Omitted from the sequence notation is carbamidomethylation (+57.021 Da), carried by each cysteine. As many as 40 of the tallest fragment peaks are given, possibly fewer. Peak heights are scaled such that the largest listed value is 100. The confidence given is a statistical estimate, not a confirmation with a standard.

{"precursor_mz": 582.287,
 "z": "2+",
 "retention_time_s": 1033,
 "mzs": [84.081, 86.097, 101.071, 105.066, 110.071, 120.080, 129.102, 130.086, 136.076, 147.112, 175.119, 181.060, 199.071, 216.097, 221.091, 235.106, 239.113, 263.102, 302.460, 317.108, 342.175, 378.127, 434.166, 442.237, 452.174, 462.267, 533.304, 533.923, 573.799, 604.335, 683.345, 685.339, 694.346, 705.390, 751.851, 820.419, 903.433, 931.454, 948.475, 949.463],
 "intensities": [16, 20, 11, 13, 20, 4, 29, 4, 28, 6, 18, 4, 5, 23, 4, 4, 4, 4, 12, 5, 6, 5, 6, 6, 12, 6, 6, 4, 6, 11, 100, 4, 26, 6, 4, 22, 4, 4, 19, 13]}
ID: SQQDTAASISR (confident, 99%)
PTMs: none
Cleavages seen: 7 of 10
Source protein: Exosome complex component 10 homolog (A0A7M7T6Q1)
Position in protein: 671-681
Organism: Nasonia vitripennis
Measured neutral mass: 1162.559 Da
Residues the ladder does not order: S1-Q2, S8-S10
Identified fragments:
ion	m/z
b2	216.097
y8	820.419
imm. L/I	86.097
y9	948.475
y1	175.119
imm. Q	101.071
y6	604.335
y7	705.390
y5	533.304
y4	462.267
b2-NH3	199.071
y9-NH3	931.454

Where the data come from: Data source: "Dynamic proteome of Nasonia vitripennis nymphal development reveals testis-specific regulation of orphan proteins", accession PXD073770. Material from Nasonia vitripennis was analysed. The digestion used trypsin. MS used: Q Exactive HF.